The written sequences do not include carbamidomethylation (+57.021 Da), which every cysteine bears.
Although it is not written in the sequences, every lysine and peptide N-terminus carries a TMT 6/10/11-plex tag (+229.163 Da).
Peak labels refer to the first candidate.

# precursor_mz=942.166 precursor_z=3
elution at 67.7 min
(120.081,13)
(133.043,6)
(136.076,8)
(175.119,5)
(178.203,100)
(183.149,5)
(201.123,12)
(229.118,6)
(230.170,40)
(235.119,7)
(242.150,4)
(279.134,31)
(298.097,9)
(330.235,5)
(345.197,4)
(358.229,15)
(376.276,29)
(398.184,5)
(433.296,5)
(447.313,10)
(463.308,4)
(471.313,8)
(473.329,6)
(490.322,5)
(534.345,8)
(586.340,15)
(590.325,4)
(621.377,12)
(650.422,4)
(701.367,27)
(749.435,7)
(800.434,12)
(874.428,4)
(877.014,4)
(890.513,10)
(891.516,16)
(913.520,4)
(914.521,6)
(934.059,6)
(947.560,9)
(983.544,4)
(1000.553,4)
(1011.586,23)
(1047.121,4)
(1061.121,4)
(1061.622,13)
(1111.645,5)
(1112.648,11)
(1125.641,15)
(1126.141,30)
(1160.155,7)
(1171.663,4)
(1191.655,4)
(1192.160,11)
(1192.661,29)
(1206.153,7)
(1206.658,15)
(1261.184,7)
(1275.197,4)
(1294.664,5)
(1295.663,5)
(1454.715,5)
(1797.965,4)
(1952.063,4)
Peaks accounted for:
230.170	tag ion
279.134	y(2)
701.367	b(4)
358.229	b(1)
586.340	b(3)
800.434	b(5)
890.513	b(15)^2
136.076	Imm-Y
471.313	b(2)
133.043	Imm-C(cam)
330.235	a(1)
398.184	y(3)-H2O
913.520	b(6)
1000.553	b(7)
Shortlist:
- QIDDVLSVASVRPAVLQVECHPY [0.90]
Modifications: only the fixed ones | Calculated monoisotopic mass: 2823.4792 Da | Explained intensity: 27% | Backbone bonds with an ion: 9 of 22 | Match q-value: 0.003 | Organism: Mus musculus | Residues whose order the peaks leave open: V8-V15, L16-H21, P22-Y23

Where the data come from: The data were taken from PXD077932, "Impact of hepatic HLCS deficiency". Organism(s): Mus musculus. The sample: run type: fraction series; material: liver; genotype: Hlcs floxed; time: 24 h fasted; tmt mix: eGFP-injected control and iCre-injected Hlcs liver knockout; fraction: 7. Peptides were generated by digestion with trypsin. Spectra from Orbitrap Fusion Lumos, fragmentation method HCD.